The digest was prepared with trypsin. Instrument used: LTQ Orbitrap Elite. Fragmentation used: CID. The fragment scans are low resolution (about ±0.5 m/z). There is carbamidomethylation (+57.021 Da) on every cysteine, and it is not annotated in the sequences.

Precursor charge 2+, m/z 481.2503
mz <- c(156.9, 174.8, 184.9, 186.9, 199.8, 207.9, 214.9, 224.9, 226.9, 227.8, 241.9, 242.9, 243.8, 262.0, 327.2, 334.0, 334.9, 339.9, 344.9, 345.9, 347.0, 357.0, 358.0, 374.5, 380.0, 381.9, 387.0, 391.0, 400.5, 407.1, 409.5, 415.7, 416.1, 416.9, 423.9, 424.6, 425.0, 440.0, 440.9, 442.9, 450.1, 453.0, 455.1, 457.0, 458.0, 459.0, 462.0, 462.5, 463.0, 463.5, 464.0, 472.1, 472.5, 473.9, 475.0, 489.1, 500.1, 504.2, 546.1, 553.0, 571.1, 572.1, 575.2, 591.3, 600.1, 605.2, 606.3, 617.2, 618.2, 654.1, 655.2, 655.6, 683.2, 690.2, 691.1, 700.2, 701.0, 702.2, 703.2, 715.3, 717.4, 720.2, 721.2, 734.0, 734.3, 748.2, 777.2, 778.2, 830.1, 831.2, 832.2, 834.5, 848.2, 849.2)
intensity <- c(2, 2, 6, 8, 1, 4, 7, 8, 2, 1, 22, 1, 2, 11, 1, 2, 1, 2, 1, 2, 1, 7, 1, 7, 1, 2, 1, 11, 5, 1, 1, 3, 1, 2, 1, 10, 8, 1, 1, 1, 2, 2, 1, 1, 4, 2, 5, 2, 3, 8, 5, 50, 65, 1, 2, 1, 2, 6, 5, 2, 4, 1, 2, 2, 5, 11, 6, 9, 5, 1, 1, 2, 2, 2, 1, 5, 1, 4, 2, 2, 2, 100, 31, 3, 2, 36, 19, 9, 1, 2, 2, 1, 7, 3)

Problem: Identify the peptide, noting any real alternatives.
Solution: LQDTLESR - 0.99

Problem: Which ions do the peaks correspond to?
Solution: {"262.0": "y2", "391.0": "y3", "504.2": "y4", "605.2": "y5", "720.2": "y6", "848.2": "y7", "424.6": "y7++", "241.9": "b2", "357.0": "b3", "458.0": "b4", "571.1": "b5", "700.2": "b6", "702.2": "y6-H2O", "831.2": "y7-NH3", "224.9": "b2-NH3", "472.5": "prec-H2O++", "358.0": "b3 isotope", "572.1": "b5 isotope", "701.0": "b6 isotope", "721.2": "y6 isotope", "849.2": "y7 isotope"}

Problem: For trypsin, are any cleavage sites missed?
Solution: No missed sites.